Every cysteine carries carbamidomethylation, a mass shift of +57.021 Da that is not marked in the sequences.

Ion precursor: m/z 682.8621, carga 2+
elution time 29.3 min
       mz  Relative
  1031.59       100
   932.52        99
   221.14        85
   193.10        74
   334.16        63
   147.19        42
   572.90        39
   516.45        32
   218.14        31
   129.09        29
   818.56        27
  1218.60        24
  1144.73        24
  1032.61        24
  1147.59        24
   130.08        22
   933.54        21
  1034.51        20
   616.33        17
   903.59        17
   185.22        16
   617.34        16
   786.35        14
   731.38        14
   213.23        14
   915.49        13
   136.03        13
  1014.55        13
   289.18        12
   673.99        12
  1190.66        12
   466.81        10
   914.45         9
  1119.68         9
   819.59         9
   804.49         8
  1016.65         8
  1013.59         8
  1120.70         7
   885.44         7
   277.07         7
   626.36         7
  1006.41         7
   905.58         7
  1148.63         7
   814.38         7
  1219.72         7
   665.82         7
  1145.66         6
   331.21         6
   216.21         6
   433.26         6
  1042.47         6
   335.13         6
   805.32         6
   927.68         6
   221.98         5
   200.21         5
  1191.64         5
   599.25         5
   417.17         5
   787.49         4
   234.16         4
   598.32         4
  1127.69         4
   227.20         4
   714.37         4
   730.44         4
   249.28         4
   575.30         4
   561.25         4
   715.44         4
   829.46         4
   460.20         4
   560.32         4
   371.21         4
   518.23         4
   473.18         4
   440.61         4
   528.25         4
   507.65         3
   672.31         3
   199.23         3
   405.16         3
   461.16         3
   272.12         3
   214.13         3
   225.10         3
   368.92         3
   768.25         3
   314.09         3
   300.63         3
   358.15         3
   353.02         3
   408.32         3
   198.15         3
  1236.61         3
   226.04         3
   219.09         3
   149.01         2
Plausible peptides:
1. GYIVNSDRELAK [99%]
Modified residues: none; Elemental formula: C59H97N17O20; Calculated mass: 1363.7096 Da; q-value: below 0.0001; Order not fixed by the main ion series: G1-Y2, D7-R8
Fragment assignments:
| m/z | ion |
|---|---|
| 129.09 | y1-H2O |
| 136.03 | immonium Y |
| 147.19 | y1 |
| 193.10 | a2 |
| 200.21 | y2-H2O |
| 218.14 | y2 |
| 221.14 | b2 |
| 331.21 | y3 |
| 334.16 | b3 |
| 433.26 | b4 |
| 460.20 | y4 |
| 466.81 | y8++ |
| 516.45 | y9++ |
| 572.90 | y10++ |
| 616.33 | y5 or b6-H2O |
| 673.99 | prec-H2O++ |
| 714.37 | y6-NH3 |
| 731.38 | y6 |
| 818.56 | y7 |
| 819.59 | y7 isotope |
| 905.58 | b8 |
| 914.45 | y8-H2O |
| 915.49 | y8-NH3 |
| 932.52 | y8 |
| 933.54 | y8 isotope |
| 1013.59 | y9-H2O |
| 1014.55 | y9-NH3 |
| 1031.59 | y9 |
| 1032.61 | y9 isotope |
| 1034.51 | b9 |
| 1127.69 | y10-NH3 |
| 1144.73 | y10 |
| 1145.66 | y10 isotope |
| 1147.59 | b10 |
| 1148.63 | b10 isotope |
| 1190.66 | a11 |
| 1218.60 | b11 |
| 1219.72 | b11 isotope |

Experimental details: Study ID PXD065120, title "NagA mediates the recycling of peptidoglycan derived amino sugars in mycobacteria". The sample is from Mycolicibacterium smegmatis. Conditions of this sample: material: whole cells; medium: Middlebrook 7H9; time: mid-exponential phase (OD600 0.8); genotype: nagA deletion mutant. Digestion was done with trypsin. MS/MS acquired on Orbitrap Fusion. The fragment scans are low resolution (about ±0.5 m/z).